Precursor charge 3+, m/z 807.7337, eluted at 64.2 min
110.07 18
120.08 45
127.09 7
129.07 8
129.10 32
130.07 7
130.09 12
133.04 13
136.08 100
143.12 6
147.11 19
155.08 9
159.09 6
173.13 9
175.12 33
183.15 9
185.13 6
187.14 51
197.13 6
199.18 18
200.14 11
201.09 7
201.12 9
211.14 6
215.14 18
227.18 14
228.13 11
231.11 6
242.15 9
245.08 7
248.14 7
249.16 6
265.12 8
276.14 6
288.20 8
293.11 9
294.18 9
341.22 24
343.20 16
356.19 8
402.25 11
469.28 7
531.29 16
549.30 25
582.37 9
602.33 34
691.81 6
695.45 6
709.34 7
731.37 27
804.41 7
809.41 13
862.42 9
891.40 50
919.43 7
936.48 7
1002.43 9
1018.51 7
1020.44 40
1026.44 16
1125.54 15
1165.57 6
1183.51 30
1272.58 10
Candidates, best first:
1. IINIQLEDEGLYEC[Carbamidomethyl]EAENIR [fairly high]
Mods: carbamidomethylation on C14
Molecular formula: C103H165N27O38S
Theoretical neutral mass: 2420.1530 Da
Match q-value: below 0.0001
Protein: Contactin-1 (CNTN1, G1SX46)
Position in protein: 297-316
Measured neutral mass: 2420.179 Da
Ions assigned: 133.04 imm(C(cam)) | 136.08 imm(Y) | 175.12 y1 | 199.18 a2 | 200.14 IN-CO internal | 201.09 EA internal | 227.18 b2 | 228.13 IN internal | 242.15 IQ internal | 245.08 ED internal | 265.12 YE-CO internal | 288.20 y2 | 293.11 YE internal | 341.22 b3 | 356.19 NIQ internal | 402.25 y3 | 531.29 y4 | 582.37 b5 | 602.33 y5 | 695.45 b6 | 731.37 y6 | 891.40 y7 | 1002.43 y8-H2O | 1020.44 y8 | 1183.51 y9

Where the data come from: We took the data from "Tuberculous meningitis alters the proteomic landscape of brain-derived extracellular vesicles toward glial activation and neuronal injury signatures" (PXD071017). The specimen is from Oryctolagus cuniculus. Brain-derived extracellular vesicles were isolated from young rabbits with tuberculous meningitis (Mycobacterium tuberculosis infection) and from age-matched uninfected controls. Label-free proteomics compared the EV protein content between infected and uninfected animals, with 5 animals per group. Recorded for this sample: material: brain-derived extracellular vesicles. The peptides result from digestion with trypsin. Which instrument? Orbitrap Exploris 240.